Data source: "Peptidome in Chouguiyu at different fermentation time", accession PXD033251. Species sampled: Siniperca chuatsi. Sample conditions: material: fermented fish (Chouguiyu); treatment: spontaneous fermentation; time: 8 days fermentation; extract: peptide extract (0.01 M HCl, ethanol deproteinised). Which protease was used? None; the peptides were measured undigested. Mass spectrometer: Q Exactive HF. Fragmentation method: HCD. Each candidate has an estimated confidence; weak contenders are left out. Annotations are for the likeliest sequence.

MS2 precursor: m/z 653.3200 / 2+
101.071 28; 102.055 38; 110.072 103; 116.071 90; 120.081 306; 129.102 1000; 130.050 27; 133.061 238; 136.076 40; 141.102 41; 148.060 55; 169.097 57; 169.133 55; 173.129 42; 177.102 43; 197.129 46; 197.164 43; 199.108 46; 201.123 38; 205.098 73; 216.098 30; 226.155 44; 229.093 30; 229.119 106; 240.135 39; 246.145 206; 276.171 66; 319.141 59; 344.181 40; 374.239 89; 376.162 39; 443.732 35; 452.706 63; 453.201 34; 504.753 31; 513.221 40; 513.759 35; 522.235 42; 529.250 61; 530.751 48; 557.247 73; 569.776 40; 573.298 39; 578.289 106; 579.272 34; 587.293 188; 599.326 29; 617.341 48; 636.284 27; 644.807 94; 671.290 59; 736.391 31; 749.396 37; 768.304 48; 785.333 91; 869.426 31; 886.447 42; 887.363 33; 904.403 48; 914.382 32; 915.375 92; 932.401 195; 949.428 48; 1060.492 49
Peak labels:
133.061	y1
246.145	y2
374.239	y3
749.396	y6
886.447	y7
443.732	y7²⁺
205.098	b2
319.141	b3
557.247	b5
671.290	b6
785.333	b7
932.401	b8
1060.492	b9
530.751	b9²⁺
587.293	b10²⁺
229.119	y2-NH3
869.426	y7-NH3
768.304	b7-NH3
914.382	b8-H2O
915.375	b8-NH3
522.235	b9-NH3²⁺
578.289	b10-H2O²⁺
177.102	a2
529.250	a5
904.403	a8
644.807	precursor-NH3²⁺
216.098	int NT
229.093	int NN
276.171	int FK
376.162	int NNF
513.221	int HNNF
110.072	imm(H)
120.081	imm(F)
Possible sequences:
* FGNTHNNFKLN - 0.99
Mods: none
Chemical formula: C58H84N18O17
Bond coverage: 9 of 10
Source protein: creatine kinase (C7ASM1)
Position in protein: 3-13
Observed mass: 1304.625 Da
Stretches of unproven order: F1-G2